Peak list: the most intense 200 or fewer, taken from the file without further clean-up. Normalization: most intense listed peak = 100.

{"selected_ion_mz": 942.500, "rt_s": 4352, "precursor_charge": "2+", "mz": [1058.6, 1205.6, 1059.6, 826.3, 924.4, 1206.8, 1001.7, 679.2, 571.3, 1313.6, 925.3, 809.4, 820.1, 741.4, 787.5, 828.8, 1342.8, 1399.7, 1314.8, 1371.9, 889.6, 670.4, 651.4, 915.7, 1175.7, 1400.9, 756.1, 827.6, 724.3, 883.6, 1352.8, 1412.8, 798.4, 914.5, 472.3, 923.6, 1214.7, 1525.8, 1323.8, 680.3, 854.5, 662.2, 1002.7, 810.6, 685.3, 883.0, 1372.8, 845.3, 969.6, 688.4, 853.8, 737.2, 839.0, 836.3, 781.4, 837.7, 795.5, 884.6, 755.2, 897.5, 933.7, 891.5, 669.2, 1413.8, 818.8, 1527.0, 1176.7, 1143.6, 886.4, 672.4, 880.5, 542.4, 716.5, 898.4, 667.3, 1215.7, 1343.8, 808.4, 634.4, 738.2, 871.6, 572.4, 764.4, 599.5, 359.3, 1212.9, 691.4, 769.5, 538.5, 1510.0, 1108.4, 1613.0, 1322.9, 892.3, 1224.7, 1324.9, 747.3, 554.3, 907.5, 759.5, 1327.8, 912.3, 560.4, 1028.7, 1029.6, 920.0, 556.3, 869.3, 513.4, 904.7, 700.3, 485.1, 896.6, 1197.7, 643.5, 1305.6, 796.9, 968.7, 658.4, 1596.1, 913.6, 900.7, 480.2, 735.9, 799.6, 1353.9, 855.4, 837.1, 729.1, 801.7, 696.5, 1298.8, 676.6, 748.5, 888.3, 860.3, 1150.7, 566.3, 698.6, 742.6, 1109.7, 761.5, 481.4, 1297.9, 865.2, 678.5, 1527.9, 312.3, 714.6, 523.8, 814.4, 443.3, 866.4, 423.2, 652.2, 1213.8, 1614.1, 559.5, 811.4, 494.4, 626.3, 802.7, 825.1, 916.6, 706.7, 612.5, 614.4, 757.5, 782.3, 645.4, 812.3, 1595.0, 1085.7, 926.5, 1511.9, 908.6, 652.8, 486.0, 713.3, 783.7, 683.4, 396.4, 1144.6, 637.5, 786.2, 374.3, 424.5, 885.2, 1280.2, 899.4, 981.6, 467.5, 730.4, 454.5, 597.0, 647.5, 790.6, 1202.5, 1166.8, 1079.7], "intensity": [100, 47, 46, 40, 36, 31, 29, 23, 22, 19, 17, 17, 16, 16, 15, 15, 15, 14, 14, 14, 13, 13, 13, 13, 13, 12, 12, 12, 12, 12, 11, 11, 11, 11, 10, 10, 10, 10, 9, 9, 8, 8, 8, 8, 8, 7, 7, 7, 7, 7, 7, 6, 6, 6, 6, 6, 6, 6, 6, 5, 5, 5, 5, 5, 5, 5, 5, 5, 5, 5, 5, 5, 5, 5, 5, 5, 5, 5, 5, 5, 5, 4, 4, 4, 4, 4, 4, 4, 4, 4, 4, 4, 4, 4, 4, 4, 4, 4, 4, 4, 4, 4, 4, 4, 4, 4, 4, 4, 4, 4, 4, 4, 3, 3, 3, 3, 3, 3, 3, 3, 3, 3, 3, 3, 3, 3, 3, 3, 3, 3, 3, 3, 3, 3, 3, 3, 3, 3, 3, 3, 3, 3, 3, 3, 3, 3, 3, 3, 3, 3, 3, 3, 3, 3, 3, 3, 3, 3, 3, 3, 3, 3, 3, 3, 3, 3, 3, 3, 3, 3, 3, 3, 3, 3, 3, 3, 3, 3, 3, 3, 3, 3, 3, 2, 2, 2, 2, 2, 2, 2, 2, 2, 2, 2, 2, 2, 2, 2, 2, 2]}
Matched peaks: [(472.3, "y4+"), (571.3, "y5+ +V"), (670.4, "y6+ +V"), (741.4, "y7+ +A"), (1001.7, "y9+ +PY"), (1058.6, "y10+ +G"), (1205.6, "y11+ +F"), (1342.8, "y12+ +H"), (1399.7, "y13+ +G"), (828.8, "y15++ +EQ"), (485.1, "b4+"), (679.2, "b6+ +GH"), (826.3, "b7+ +F"), (1214.7, "b11+"), (1313.6, "b12+ +V"), (1412.8, "b13+ +V"), (1525.8, "b14+ +L"), (554.3, "y5-NH3+"), (724.3, "y7-NH3+"), (820.1, "y15-H2O++"), (662.2, "b6-NH3+"), (808.4, "b7-H2O+"), (809.4, "b7-NH3+"), (572.4, "y5+ 13C"), (680.3, "b6+ 13C"), (810.6, "b7-NH3+ 13C"), (1002.7, "y9+ 13C"), (1059.6, "y10+ 13C"), (1206.8, "y11+ 13C"), (1215.7, "b11+ 13C"), (1314.8, "b12+ 13C"), (1343.8, "y12+ 13C"), (1400.9, "y13+ 13C"), (1413.8, "b13+ 13C"), (1527.0, "b14+ 13C")]
Best candidate: LNEQGHFGPYAVVLSPR
Conf.: 90%
Modified residues: none | Chemical formula: C86H130N24O24 | Calculated mass: 1882.9690 Da | Bond coverage: 11 of 16 | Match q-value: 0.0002 | Protein: Type 1 encapsulin shell protein EncA (encA, Q1D6H4) | Location: 172-188 | Organism: Myxococcus xanthus | Stretches of unproven order: L1-N2, E3-Q4, P9-Y10, S15-R17

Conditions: Taxon: Myxococcus xanthus DK 1622. Sample details: strain: DK1622; material: colony cells from interaction zone; medium: CTT agar (1.5%); pairing: wild type with wild type (non-boundary); genotype: wild type. For digestion, trypsin was used. Setup: LTQ Orbitrap Velos, CID. Fragments were measured at unit resolution, so match them within 0.5 m/z.